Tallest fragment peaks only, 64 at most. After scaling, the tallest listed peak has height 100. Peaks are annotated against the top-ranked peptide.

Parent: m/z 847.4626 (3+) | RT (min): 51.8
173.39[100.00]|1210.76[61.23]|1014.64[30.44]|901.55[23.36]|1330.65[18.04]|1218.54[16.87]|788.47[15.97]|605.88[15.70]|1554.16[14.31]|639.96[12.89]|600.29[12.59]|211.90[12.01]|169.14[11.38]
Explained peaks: 605.88: y11++, 788.47: y7, 901.55: y8, 1014.64: y9, 1210.76: y11
Best hit: TNGQQGGTLSDTGLPVIILWTLGAK
ID confidence: 0.60

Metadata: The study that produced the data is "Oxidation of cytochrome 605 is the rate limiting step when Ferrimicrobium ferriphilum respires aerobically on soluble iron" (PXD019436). In terms of species, the sample is from Ferrimicrobium acidiphilum DSM 19497. Sample details: run type: fraction series; strain: DSM 19497; material: cells; fraction: basic reverse phase fraction 08. The peptides result from digestion with trypsin. Spectra from Orbitrap Fusion, fragmentation method HCD.